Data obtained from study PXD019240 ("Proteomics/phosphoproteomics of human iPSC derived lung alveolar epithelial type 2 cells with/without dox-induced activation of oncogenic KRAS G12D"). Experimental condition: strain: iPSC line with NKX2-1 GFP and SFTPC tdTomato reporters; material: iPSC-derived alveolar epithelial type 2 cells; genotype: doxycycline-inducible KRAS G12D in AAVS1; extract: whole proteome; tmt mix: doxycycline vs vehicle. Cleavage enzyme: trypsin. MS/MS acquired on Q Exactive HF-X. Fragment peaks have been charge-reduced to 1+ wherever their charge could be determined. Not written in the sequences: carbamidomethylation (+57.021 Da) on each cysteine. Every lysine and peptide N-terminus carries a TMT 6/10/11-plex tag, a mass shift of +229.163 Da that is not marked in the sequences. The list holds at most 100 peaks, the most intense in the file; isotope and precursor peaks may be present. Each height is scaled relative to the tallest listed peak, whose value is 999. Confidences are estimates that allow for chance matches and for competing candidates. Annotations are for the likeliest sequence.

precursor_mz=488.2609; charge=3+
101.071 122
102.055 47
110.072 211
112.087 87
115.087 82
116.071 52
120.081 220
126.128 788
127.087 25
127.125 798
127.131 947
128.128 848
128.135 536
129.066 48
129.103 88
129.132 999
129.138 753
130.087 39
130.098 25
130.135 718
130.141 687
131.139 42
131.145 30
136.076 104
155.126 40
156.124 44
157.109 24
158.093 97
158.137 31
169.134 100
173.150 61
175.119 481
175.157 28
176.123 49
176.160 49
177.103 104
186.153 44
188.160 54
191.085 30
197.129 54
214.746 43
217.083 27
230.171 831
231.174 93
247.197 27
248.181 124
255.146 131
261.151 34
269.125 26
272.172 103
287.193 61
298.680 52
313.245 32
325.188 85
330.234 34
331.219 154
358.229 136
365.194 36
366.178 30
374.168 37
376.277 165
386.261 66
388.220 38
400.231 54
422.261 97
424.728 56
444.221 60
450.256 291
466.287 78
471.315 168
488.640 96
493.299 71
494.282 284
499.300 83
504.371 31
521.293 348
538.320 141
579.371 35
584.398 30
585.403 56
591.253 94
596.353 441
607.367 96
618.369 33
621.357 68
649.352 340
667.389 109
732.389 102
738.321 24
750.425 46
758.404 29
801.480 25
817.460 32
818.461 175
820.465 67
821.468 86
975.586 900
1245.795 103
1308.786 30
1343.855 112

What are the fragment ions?
101.071,immonium Q
112.087,immonium R-NH3
126.128,reporter ion
127.125,reporter ion
127.131,reporter ion
128.128,reporter ion
128.135,reporter ion
129.132,reporter ion
129.138,reporter ion
130.135,reporter ion
130.141,reporter ion
131.139,reporter ion
131.145,reporter ion
136.076,immonium Y
157.109,y(1)-H2O
158.093,y(1)-NH3
175.119,y(1)
176.123,y(1) M+1
230.171,intact tag
231.174,intact tag M+1
255.146,y(2)-NH3
272.172,y(2)
287.193,b(1)
298.680,y(5)++
325.188,PVQ internal
400.231,y(3)
422.261,a(2)
450.256,b(2)
493.299,a(3)
499.300,y(4)
521.293,b(3)
596.353,y(5)
621.357,a(4)
649.352,b(4)
667.389,y(6)
732.389,b(5)-CH4SO
750.425,y(7)-CH4SO

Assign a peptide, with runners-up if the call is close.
{"GYAQM(ox)APVQPR": "99%"}